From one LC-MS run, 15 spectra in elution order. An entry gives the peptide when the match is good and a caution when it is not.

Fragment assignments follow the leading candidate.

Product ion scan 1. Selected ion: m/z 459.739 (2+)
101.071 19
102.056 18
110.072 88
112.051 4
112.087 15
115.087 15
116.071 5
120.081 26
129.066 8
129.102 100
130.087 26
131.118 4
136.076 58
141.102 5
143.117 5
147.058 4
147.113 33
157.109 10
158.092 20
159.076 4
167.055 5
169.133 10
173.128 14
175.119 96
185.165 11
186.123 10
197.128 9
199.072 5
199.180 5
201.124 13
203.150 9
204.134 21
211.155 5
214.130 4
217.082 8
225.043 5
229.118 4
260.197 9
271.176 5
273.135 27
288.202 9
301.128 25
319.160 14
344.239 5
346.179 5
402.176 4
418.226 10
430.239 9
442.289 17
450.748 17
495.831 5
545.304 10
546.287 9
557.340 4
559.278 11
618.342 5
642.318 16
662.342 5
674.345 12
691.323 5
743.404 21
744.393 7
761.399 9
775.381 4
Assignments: 147.113: y1 +K, 204.134: y2 +G, 319.160: y3 +N[Deamidated], 418.226: y4 +V, 618.342: y6 +TV, 301.128: b2 +HY, 402.176: b3 +T, 129.102: y1-H2O, 130.087: y1-NH3, 186.123: y2-H2O, 273.135: a2, 110.072: H immonium, 136.076: Y immonium
Interpretation: HYTVVN[Deamidated]GK
Estimated probability: 99%
Mods: deamidation on N6 | Cleavages seen: 6 of 7 | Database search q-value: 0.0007 | Source protein: Glucosaminyl (N-acetyl) transferase 1, core 2 (GCNT1, A0A0B8RZK2) | Location: 258-265 | Neutral mass: 917.463 Da

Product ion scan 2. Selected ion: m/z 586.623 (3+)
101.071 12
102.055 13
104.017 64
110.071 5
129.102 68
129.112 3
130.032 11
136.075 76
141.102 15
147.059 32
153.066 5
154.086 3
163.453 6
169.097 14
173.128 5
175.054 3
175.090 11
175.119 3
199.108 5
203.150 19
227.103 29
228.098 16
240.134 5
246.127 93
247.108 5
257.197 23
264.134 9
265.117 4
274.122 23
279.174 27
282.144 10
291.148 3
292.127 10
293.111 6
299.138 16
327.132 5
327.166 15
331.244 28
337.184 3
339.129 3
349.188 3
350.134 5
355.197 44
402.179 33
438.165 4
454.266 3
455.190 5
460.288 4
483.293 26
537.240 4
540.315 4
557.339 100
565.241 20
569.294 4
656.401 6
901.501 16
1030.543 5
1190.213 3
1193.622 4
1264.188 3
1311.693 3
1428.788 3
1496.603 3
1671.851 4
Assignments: 557.339: y4, 279.174: y4^2+, 656.401: y5 +V, 901.501: y8 +GST, 1030.543: y9 +E, 1193.622: y10 +Y, 274.122: b2 +C[+71.0371]V, 402.179: b3 +Q, 565.241: b4 +Y, 129.102: y1-H2O, 147.059: a1, 246.127: a2, 199.108: internal PE-CO, 227.103: internal PE, 264.134: internal QY-CO, 265.117: internal YE-CO, 292.127: internal QY, 293.111: internal YE, 299.138: internal YY-CO, 327.132: internal YY, 350.134: internal YEG, 455.190: internal QYY, 101.071: Q immonium, 102.055: E immonium, 136.075: Y immonium
Interpretation: C[+71.0371]VQYYEGSTVPEK[+56.0262]K
Estimated probability: 35%
Neutral mass: 1756.847 Da

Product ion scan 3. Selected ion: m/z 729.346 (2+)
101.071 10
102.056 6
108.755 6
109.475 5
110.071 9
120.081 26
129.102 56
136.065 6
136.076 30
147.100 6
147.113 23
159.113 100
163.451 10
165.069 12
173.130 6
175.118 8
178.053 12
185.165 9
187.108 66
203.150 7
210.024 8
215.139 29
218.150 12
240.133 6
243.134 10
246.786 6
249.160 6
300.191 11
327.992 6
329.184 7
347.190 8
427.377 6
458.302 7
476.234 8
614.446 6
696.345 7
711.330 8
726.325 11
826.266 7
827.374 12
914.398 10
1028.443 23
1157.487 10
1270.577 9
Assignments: 147.113: y1 +K, 218.150: y2 +A, 347.190: y3 +E, 476.234: y4 +E, 726.325: y6 +SY, 827.374: y7 +T, 914.398: y8 +S, 1028.443: y9 +N, 1157.487: y10 +E, 1270.577: y11 +L, 187.108: b2 +SV, 300.191: b3 +L, 129.102: y1-H2O, 329.184: y3-H2O, 159.113: a2, 215.139: internal LE-CO, 243.134: internal LE, 102.056: E immonium, 136.076: Y immonium
Interpretation: SVLENSTSYEEAK with an M+1 precursor
Estimated probability: 99%
Mods: none | Cleavages seen: 10 of 12 | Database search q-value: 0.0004 | Neutral mass: 1456.677 Da (M+1 peak)

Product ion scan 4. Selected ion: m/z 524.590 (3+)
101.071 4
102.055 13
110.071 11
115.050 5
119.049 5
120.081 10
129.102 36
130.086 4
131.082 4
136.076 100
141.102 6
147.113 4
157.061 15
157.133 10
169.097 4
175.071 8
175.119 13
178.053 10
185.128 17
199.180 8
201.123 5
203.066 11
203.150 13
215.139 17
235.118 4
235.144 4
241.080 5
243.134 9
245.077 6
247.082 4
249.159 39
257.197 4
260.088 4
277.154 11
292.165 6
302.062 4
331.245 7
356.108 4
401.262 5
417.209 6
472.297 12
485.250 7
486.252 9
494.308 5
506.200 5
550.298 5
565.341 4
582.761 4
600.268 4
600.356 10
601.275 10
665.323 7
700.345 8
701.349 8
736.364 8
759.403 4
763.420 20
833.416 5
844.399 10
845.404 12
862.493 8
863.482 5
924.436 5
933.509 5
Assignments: 147.113: y1 +K, 565.341: y4 +AYK[Propionyl], 924.436: y7 +DED, 277.154: b2 +YL, 129.102: y1-H2O, 130.086: y1-NH3, 582.761: y9-H2O^2+, 249.159: a2, 102.055: E immonium, 136.076: Y immonium
Interpretation: YLIEEDEDAYK[Propionyl]K
Estimated probability: 35%
Neutral mass: 1570.748 Da

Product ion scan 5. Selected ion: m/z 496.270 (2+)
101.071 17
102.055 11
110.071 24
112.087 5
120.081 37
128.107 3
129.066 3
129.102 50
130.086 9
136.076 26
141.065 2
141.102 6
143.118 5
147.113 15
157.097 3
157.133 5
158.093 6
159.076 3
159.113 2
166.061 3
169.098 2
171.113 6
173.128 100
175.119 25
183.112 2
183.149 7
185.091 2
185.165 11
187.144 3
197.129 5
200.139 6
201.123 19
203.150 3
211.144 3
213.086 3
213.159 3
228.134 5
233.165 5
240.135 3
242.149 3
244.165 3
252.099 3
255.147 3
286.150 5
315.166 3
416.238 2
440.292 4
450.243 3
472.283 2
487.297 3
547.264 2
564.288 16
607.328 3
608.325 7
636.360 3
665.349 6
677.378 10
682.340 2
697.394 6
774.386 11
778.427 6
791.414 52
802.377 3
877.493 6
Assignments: 175.119: y1 +R, 450.243: y3 +FQ, 564.288: y4 +N, 677.378: y5 +L, 791.414: y6 +N, 201.123: b2 +TV, 315.166: b3 +N, 158.093: y1-NH3, 286.150: y2-NH3, 547.264: y4-NH3, 774.386: y6-NH3, 183.112: b2-H2O, 173.128: a2, 200.139: internal NL-CO, 228.134: internal NL, 101.071: Q immonium, 112.087: R-NH3 immonium, 120.081: F immonium
Interpretation: TVNLNFQR
Estimated probability: 99%
Mods: none | Cleavages seen: 5 of 7 | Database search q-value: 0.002 | Neutral mass: 990.525 Da | Cleavage: one end was not made by the enzyme

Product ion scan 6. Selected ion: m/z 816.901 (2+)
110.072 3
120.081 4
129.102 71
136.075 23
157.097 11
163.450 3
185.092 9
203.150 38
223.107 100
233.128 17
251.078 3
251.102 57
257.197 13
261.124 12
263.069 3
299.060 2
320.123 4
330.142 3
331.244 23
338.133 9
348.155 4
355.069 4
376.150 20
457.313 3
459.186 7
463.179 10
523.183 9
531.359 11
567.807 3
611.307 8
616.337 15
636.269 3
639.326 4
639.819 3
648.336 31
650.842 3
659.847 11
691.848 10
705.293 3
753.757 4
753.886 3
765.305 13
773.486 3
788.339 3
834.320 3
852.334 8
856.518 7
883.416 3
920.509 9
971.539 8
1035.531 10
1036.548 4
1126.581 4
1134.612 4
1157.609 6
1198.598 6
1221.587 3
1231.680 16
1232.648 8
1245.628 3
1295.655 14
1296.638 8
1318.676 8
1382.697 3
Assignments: 531.359: y4, 773.486: y6 +LE, 920.509: y7 +M[Oxidation], 1035.531: y8 +D, 1198.598: y9 +Y, 1295.655: y10 +P, 648.336: y10^2+, 1382.697: y11 +S, 691.848: y11^2+, 251.102: b2 +SY, 338.133: b3 +S, 129.102: y1-H2O, 856.518: y7-CH4SO, 971.539: y8-CH4SO, 639.326: y10-H2O^2+, 639.819: y10-NH3^2+, 659.847: y11-CH4SO^2+, 320.123: b3-H2O, 223.107: a2, 157.097: internal SP-CO, 185.092: internal SP, 233.128: internal PY-CO, 261.124: internal PY, 263.069: internal DM[Oxidation], 348.155: internal YSP, 376.150: internal PYD, 463.179: internal SPYD, 523.183: internal PYDM[Oxidation], 636.269: internal PYDM[Oxidation]L, 136.075: Y immonium
Interpretation: SYSPYDM[Oxidation]LESIK[Propionyl]K
Estimated probability: 60%
Alternatives: SYSPYDM[Oxidation]LESIKK[Propionyl] (5%)
These differ only in where the modification sits.
Neutral mass: 1631.787 Da

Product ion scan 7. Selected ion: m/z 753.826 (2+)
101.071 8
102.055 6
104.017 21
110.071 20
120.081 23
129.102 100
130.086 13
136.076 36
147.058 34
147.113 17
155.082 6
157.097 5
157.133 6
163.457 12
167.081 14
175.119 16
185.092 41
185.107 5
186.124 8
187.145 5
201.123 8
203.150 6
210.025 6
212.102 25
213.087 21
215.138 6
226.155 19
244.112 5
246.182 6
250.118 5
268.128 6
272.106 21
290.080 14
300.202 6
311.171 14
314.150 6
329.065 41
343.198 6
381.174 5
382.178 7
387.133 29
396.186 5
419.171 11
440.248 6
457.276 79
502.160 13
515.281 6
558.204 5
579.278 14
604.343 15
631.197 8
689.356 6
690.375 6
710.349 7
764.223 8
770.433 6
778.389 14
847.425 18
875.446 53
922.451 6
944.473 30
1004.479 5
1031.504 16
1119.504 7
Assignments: 147.113: y1 +K, 246.182: y2 +V, 457.276: y4 +PN, 604.343: y5 +F, 778.389: y6 +C[+71.0371], 875.446: y7 +P, 1004.479: y8 +E, 1119.504: y9 +D, 213.087: b2 +DP, 387.133: b3 +C[+71.0371], 502.160: b4 +D, 631.197: b5 +E, 129.102: y1-H2O, 130.086: y1-NH3, 343.198: y3-NH3, 440.248: y4-NH3, 185.092: a2, 311.171: internal PNV, 102.055: E immonium, 120.081: F immonium
Interpretation: DPC[+71.0371]DEPC[+71.0371]FPNVK with an M+1 precursor
Estimated probability: 90%
Neutral mass: 1505.637 Da (M+1 peak)

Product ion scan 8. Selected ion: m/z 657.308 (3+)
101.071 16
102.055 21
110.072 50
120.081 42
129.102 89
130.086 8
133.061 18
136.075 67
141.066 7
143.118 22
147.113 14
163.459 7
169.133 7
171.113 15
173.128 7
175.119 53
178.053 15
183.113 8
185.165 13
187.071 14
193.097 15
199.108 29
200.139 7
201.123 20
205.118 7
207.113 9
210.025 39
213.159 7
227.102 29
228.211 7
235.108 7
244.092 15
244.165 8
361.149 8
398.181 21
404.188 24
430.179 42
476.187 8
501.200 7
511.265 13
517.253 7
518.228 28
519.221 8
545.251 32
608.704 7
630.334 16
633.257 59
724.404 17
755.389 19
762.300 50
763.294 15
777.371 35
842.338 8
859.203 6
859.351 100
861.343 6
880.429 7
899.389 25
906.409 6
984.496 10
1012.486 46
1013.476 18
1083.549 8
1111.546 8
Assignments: 175.119: y1 +R, 404.188: y3 +ND, 518.228: y4 +N, 633.257: y5 +N[Deamidated], 762.300: y6 +E, 859.351: y7 +P, 430.179: y7^2+, 511.265: b4, 755.389: b6 +FP, 1012.486: b9 +EAG, 1111.546: b10 +V, 501.200: y4-NH3, 984.496: a9, 199.108: internal PE-CO, 227.102: internal PE, 398.181: internal PYH, 545.251: internal PYHF, 102.055: E immonium, 110.072: H immonium, 120.081: F immonium, 136.075: Y immonium
Interpretation: IPYHFPEAGVPEN[Deamidated]NNDR
Estimated probability: 85%
Alternatives: IPYHFPEAGVPENN[Deamidated]NDR (10%)
These differ only in where the modification sits.
Mods: deamidation on N13 | Cleavages seen: 9 of 16 | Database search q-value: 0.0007 | Neutral mass: 1968.902 Da

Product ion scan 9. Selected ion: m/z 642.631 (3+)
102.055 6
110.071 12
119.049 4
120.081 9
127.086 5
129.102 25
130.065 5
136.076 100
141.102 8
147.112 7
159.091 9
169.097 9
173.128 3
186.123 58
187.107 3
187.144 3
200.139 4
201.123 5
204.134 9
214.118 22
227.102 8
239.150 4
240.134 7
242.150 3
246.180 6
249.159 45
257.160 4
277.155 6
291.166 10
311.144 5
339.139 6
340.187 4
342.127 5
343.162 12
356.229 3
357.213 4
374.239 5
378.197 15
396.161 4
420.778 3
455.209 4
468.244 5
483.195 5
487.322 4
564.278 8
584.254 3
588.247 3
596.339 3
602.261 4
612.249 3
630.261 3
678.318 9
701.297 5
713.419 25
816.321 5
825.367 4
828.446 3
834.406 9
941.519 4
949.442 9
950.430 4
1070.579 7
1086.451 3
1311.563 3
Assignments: 147.112: y1 +K, 204.134: y2 +G, 291.166: y3 +S, 378.197: y4 +S, 564.278: y5 +W, 678.318: y6 +N, 834.406: y8 +GV, 949.442: y9 +N[Deamidated], 825.367: y17^2+, 277.155: b2 +YL, 129.102: y1-H2O, 186.123: y2-H2O, 187.107: y2-NH3, 249.159: a2, 214.118: internal VN, 339.139: internal GGSH, 343.162: internal AN[Deamidated]GV, 110.071: H immonium, 120.081: F immonium, 136.076: Y immonium, 159.091: W immonium
Interpretation: YLGGSHGSFAN[Deamidated]GVNWSSGK
Estimated probability: 98%
Mods: deamidation on N11 | Cleavages seen: 9 of 18 | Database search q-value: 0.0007 | Neutral mass: 1924.871 Da

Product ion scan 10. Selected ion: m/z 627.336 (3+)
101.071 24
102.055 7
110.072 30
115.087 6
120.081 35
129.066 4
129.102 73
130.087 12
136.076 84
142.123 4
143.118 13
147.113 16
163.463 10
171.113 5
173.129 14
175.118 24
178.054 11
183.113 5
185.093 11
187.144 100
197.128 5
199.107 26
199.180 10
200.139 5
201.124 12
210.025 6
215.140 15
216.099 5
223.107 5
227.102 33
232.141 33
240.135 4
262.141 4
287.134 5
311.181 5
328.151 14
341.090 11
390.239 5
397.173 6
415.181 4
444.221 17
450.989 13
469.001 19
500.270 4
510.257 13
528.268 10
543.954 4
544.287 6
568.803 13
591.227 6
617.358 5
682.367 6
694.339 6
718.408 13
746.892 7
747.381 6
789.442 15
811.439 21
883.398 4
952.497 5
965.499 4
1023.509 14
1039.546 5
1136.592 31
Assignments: 147.113: y1 +K, 262.141: y2 +D, 390.239: y3 +K, 617.358: y5 +NL, 718.408: y6 +T, 789.442: y7 +A, 952.497: y8 +Y, 1039.546: y9 +S, 1136.592: y10 +P, 568.803: y10^2+, 215.140: b2 +TL, 129.102: y1-H2O, 130.087: y1-NH3, 197.128: b2-H2O, 187.144: a2, 287.134: internal ATN, 328.151: internal PET, 415.181: internal PETS, 528.268: internal PETSL, 102.055: E immonium, 136.076: Y immonium
Interpretation: TLPETSLPSYATNLKDK with an M+2 precursor
Estimated probability: 99%
Mods: none | Cleavages seen: 10 of 16 | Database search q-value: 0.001 | Neutral mass: 1878.986 Da (M+2 peak)

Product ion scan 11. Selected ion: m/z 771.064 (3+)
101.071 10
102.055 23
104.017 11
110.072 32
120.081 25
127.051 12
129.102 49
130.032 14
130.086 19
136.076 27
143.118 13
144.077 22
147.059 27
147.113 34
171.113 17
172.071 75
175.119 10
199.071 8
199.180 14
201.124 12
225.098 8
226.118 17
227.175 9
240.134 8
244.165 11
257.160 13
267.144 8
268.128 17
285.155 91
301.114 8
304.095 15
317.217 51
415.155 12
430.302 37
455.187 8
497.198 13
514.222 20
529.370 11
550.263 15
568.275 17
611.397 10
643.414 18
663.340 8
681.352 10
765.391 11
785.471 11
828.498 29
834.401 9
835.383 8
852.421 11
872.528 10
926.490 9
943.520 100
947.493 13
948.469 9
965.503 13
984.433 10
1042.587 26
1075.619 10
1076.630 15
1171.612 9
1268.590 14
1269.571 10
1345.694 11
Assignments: 147.113: y1 +K, 317.217: y3 +GL, 430.302: y4 +I, 529.370: y5 +V, 643.414: y6 +N, 828.498: y8 +GQ, 943.520: y9 +N[+0.9840], 1042.587: y10 +V, 172.071: b2 +NG, 285.155: b3 +L, 765.391: b7, 852.421: b8 +S, 965.503: b9 +I, 1268.590: b11 +C[+71.0371]E, 129.102: y1-H2O, 130.086: y1-NH3, 926.490: y9-NH3, 267.144: b3-H2O, 268.128: b3-NH3, 947.493: b9-H2O, 948.469: b9-NH3, 144.077: a2, 257.160: a3, 143.118: internal GL-CO, 171.113: internal GL, 199.180: internal LL-CO, 201.124: internal SI, 225.098: internal HS, 227.175: internal LL, 301.114: internal N[+0.9840]GQ, 304.095: internal C[+71.0371]E, 415.155: internal N[+0.9840]GQN, 455.187: internal TEHS, 101.071: Q immonium, 102.055: E immonium, 110.072: H immonium
Interpretation: NGLLTEHSIC[+71.0371]EVN[+0.9840]GQNVIGLK with an M+1 precursor
Estimated probability: 90%
Source protein: Syndecan binding protein (SDCBP, A0A8D1PT18) | Location: 293-313 | Neutral mass: 2310.170 Da (M+1 peak)

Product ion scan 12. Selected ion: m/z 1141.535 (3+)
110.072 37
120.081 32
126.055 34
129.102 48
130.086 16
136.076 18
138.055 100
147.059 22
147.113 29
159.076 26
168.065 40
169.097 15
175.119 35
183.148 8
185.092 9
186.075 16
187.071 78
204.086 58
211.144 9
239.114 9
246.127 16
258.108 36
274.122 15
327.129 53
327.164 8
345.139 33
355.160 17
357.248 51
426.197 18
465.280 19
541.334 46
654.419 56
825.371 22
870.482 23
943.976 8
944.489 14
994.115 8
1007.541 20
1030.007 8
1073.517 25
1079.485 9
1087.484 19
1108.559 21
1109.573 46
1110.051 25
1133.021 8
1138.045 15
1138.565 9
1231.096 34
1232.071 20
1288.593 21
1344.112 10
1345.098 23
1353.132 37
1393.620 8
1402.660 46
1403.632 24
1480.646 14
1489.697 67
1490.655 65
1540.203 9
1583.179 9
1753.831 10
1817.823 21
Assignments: 147.113: y1 +K, 357.248: y3 +PL, 541.334: y5 +PS, 654.419: y6 +L, 870.482: y8 +TD, 1007.541: y9 +H, 943.976: y16^2+, 1030.007: y18^2+ +GD, 1073.517: y19^2+ +S, 1138.045: y20^2+ +E, 1231.096: y21^2+ +W, 1288.593: y22^2+ +D, 1353.132: y23^2+ +E, 1402.660: y24^2+ +V, 1489.697: y25^2+ +C[+71.0371], 187.071: b2 +GE, 258.108: b3 +A, 345.139: b4 +S, 129.102: y1-H2O, 130.086: y1-NH3, 1344.112: y23-H2O^2+, 327.129: b4-H2O, 426.197: b5-H2O, 1480.646: b26-H2O^2+, 159.076: a2, 183.148: internal LP-CO, 185.092: internal PS, 211.144: internal LP, 239.114: internal TH, 246.127: internal VC[+71.0371]-CO, 274.122: internal VC[+71.0371], 110.072: H immonium, 120.081: F immonium
Interpretation: GEASVC[+71.0371]VEDWESGDRFTC[+71.0371]TVTHTDLPSPLK with an M+1 precursor
Estimated probability: 90%
Neutral mass: 3421.583 Da (M+1 peak)

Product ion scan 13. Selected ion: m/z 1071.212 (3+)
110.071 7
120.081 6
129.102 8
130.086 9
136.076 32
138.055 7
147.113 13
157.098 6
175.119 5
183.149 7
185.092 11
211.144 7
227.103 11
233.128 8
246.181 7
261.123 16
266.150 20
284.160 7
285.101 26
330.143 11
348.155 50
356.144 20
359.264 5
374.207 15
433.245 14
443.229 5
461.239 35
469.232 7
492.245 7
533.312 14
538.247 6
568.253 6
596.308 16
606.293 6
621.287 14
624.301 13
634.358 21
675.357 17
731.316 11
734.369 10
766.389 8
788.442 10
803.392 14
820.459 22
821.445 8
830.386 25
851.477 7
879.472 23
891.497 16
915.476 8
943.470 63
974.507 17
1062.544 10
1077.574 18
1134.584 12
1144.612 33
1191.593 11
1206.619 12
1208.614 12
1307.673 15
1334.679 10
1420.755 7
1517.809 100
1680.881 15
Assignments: 147.113: y1 +K, 246.181: y2 +V, 359.264: y3 +L, 533.312: y4 +C[+71.0371], 634.358: y5 +T, 820.459: y7 +SV, 891.497: y8 +A, 1077.574: y9 +W, 1206.619: y10 +E, 1334.679: y11 +Q, 1134.584: y20^2+, 285.101: b2 +HM[+15.9949], 568.253: b5 +PSV, 731.316: b6 +Y, 830.386: b7 +V, 943.470: b8 +L, 1208.614: b11 +PPA, 129.102: y1-H2O, 130.086: y1-NH3, 766.389: b7-CH4SO, 879.472: b8-CH4SO, 1144.612: b11-CH4SO, 915.476: a8, 266.150: internal PPA, 284.160: internal PSV, 356.144: internal PEE, 469.232: internal PEEL, 492.245: internal PPAPE, 621.287: internal PPAPEE, 110.071: H immonium, 136.076: Y immonium
Interpretation: HM[+15.9949]PSVYVLPPAPEELSLQEWASVTC[+71.0371]LVK with an M+1 precursor
Estimated probability: 85%
Alternatives: H[+15.9949]MPSVYVLPPAPEELSLQEWASVTC[+71.0371]LVK with an M+1 precursor (5%)
These differ only in where the modification sits.
Neutral mass: 3210.614 Da (M+1 peak)

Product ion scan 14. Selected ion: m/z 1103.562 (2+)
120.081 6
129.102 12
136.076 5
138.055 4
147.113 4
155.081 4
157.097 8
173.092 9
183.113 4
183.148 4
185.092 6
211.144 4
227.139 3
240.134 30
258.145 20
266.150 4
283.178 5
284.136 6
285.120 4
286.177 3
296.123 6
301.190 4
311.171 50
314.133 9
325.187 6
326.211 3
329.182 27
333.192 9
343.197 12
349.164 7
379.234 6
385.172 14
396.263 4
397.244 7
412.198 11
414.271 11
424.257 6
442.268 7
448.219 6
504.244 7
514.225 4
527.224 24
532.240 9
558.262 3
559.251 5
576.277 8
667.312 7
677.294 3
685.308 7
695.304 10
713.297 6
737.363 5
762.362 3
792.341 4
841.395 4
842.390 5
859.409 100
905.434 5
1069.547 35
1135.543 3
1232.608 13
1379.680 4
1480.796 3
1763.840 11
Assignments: 147.113: y1 +K, 333.192: y2 +W, 448.219: y3 +D, 576.277: y4 +Q, 762.362: y5 +W, 859.409: y6 +P, 1069.547: y8 +PI, 1232.608: y9 +Y, 1379.680: y10 +F, 1763.840: y14, 157.097: b2 +GV, 258.145: b3 +T, 329.182: b4 +A, 442.268: b5 +L, 558.262: y4-H2O, 559.251: y4-NH3, 841.395: y6-H2O, 842.390: y6-NH3, 240.134: b3-H2O, 311.171: b4-H2O, 424.257: b5-H2O, 129.102: a2, 414.271: a5, 155.081: internal TA-H2O, 173.092: internal TA, 183.148: internal LP-CO, 185.092: internal PS, 211.144: internal LP, 286.177: internal TAL, 296.123: internal PSE-H2O, 314.133: internal PSE, 385.172: internal PSEA, 412.198: internal PWQ, 527.224: internal PWQD, 532.240: internal PSEAF, 695.304: internal PSEAFY, 737.363: internal PIPWQD, 120.081: F immonium, 136.076: Y immonium
Interpretation: GVTALPSEAFYPIPWQDWK with an M+1 precursor
Estimated probability: 99%
Mods: none | Cleavages seen: 13 of 18 | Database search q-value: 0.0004 | Source protein: Lactosylceramide 4-alpha-galactosyltransferase (A4GALT, A0A0B8RZT0) | Location: 275-293 | Neutral mass: 2205.109 Da (M+1 peak)

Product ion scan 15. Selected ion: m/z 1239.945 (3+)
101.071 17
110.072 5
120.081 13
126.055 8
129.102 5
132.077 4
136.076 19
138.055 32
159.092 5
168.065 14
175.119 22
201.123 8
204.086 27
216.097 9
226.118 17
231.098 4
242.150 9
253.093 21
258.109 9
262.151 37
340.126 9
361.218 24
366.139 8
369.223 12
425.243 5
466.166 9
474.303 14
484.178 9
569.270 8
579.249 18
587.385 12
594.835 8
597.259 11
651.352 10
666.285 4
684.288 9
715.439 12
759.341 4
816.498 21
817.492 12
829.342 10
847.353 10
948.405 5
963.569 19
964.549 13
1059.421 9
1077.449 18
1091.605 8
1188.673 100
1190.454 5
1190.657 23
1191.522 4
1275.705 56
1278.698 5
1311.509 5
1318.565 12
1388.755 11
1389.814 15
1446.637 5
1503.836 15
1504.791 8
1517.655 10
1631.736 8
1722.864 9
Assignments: 175.119: y1 +R, 262.151: y2 +S, 361.218: y3 +V, 474.303: y4 +L, 587.385: y5 +L, 715.439: y6 +Q, 816.498: y7 +T, 963.569: y8 +F, 1091.605: y9 +Q, 1188.673: y10 +P, 594.835: y10^2+, 1275.705: y11 +S, 253.093: b2 +DH, 340.126: b3 +S, 484.178: b5 +GS, 597.259: b6 +I, 684.288: b7 +S, 847.353: b8 +Y, 948.405: b9 +T, 1077.449: b10 +E, 1318.565: b12 +LQ, 1446.637: b13 +Q, 759.341: b14^2+ +A, 1722.864: y31-H2O^2+, 466.166: b5-H2O, 579.249: b6-H2O, 666.285: b7-H2O, 829.342: b8-H2O, 1059.421: b10-H2O, 569.270: a6, 201.123: internal SI, 216.097: internal SQ, 226.118: internal PQ, 231.098: internal TE, 242.150: internal LQ, 101.071: Q immonium, 110.072: H immonium, 120.081: F immonium, 136.076: Y immonium
Interpretation: DHSGSISYTELQQALSQM[Oxidation]GYNLSPQFTQLLVSR with an M+3 precursor
Estimated probability: 70%
Alternatives: DHSGSISYTELQQALSQM[Oxidation]GYN[Deamidated]LSPQFTQLLVSR with an M+2 precursor (30%)
Deamidation and a 13C precursor both add about 1 Da.
Neutral mass: 3716.813 Da (M+3 peak)

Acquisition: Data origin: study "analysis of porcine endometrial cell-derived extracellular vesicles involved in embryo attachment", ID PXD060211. The biological material was derived from Sus scrofa domesticus. EVs isolated from serum-free conditioned medium of primary endometrial cells; proteins separated by 12.5% SDS-PAGE, in-gel trypsin digestion; nano-RP C18 LC (100 min gradient) on Q Exactive Plus, DDA; emPAI quantification. Experimental condition: strain: primary endometrial cells; material: extracellular vesicles from cell culture medium; medium: DMEM without fetal bovine serum. The digest was prepared with trypsin.